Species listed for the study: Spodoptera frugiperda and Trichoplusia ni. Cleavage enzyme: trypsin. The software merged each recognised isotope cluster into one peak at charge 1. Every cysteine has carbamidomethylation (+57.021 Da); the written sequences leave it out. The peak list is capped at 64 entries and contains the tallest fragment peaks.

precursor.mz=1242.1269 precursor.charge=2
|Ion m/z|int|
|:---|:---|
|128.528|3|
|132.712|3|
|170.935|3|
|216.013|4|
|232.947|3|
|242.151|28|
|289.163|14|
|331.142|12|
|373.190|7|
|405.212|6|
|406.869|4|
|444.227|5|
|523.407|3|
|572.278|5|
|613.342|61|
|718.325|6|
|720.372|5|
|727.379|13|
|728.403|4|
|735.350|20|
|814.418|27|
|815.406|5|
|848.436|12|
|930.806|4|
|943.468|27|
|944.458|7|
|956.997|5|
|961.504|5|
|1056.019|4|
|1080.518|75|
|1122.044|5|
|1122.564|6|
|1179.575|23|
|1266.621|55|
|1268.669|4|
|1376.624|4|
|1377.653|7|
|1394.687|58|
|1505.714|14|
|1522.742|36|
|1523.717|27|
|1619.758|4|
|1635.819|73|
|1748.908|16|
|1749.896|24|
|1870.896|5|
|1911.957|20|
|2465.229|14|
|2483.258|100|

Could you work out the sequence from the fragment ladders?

Charge 2+ and m/z 1242.1269 put the neutral mass of the precursor at 2482.239 Da.

y series | from C-terminus | start H2O + H+ (19.018):
y? 289.163: +270.145 = a gap that may be N + R (this step gives no order)
y? 613.342: +324.179 = an unread stretch
y? 727.379: +114.037 = N
y? 814.418: +87.039 = S
y? 943.468: +129.050 = E
y? 1080.518: +137.050 = H
y? 1179.575: +99.057 = V
y? 1266.621: +87.046 = S
y? 1394.687: +128.066 = Q
y? 1522.742: +128.055 = Q
y? 1635.819: +113.077 = L/I
y? 1748.908: +113.089 = L/I
y? 1911.957: +163.049 = Y
Last y -> MH+ (whole peptide): 571.29 = an unread stretch

b series (read from the N-terminus; start 1.007, a proton):
b2 242.151: +241.144 = a gap that may be L/I + Q (this step gives no order)
b3 373.190: +131.039 = M
b4 444.227: +71.037 = A
b5 572.278: +128.051 = Q
b6 735.350: +163.072 = Y
b7 848.436: +113.086 = L/I
b8 961.504: +113.068 = L/I
b? 1870.896: +909.392 = an unread stretch

Partial sequence: [241.144 Da]MAQYLLQQSVHESN[324.179 Da][270.145 Da]. L is written for L/I.

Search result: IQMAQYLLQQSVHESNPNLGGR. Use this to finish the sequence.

IQ weighs 241.143, for the gap of 241.144.
PNL weighs 324.180, for the gap of 324.179.
GGR weighs 270.144, for the gap of 270.145.
The whole peptide comes to 2482.239 Da, against 2482.239 measured.

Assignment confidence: 99%
Peak labels: 242.151: b2 | 289.163: y3 | 331.142: int. QMA | 373.190: b3 | 405.212: int. QYL | 444.227: b4 | 572.278: b5 | 613.342: y6 | 718.325: b6-NH3 | 727.379: y7 | 735.350: b6 | 814.418: y8 | 848.436: b7 | 943.468: y9 | 961.504: b8 | 1056.019: y19^2 | 1080.518: y10 | 1179.575: y11 | 1266.621: y12 | 1377.653: y13-NH3 | 1394.687: y13 | 1505.714: y14-NH3 | 1522.742: y14 | 1635.819: y15 | 1748.908: y16 | 1870.896: b16 | 1911.957: y17 | 2483.258: precursor